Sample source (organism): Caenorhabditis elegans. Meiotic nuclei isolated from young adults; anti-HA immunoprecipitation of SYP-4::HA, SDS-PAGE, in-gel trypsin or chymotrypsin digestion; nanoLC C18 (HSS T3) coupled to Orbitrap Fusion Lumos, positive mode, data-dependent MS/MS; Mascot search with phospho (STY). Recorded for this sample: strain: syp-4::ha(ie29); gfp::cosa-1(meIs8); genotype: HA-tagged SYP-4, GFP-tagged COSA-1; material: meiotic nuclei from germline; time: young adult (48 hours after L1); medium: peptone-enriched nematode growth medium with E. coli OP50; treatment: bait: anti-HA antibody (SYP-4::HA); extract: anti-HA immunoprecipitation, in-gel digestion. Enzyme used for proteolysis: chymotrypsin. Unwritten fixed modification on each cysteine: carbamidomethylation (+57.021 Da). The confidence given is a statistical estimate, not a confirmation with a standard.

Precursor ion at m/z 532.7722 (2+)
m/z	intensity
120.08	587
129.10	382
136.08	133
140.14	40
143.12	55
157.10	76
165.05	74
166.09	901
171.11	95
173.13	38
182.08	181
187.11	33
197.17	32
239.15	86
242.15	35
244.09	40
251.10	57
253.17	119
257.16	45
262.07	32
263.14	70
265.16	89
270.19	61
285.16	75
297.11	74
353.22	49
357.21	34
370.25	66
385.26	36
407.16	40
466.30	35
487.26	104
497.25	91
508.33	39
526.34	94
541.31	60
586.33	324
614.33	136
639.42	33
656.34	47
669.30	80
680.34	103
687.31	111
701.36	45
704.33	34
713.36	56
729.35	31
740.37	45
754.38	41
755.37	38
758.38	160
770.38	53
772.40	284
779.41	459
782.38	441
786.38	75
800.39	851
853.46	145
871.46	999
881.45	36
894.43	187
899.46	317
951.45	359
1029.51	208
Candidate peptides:
1. LGDVRDGSVF	0.99
Modified residues: none; Chemical formula: C46H73N13O16; Monoisotopic mass: 1063.5298 Da; Precursor mass error: +0.0 ppm; Intensity explained: 61%; Bonds covered: 9 of 9
What each peak is:
120.08	587	F immonium
129.10	382	none
136.08	133	none
140.14	40	none
143.12	55	a2
157.10	76	none
165.05	74	none
166.09	901	y1
171.11	95	b2
173.13	38	none
182.08	181	none
187.11	33	internal SV
197.17	32	none
239.15	86	none
242.15	35	none
244.09	40	none
251.10	57	none
253.17	119	none
257.16	45	none
262.07	32	none
263.14	70	none
265.16	89	y2
270.19	61	none
285.16	75	none
297.11	74	none
353.22	49	none
357.21	34	none
370.25	66	none
385.26	36	none
407.16	40	none
466.30	35	none
487.26	104	none
497.25	91	none
508.33	39	none
526.34	94	none
541.31	60	b5
586.33	324	none
614.33	136	none
639.42	33	none
656.34	47	b6
669.30	80	none
680.34	103	y6
687.31	111	none
701.36	45	none
704.33	34	none
713.36	56	b7
729.35	31	none
740.37	45	none
754.38	41	none
755.37	38	none
758.38	160	none
770.38	53	none
772.40	284	a8
779.41	459	y7
782.38	441	b8-H2O
786.38	75	none
800.39	851	b8
853.46	145	none
871.46	999	a9
881.45	36	b9-H2O
894.43	187	y8
899.46	317	b9
951.45	359	y9
1029.51	208	none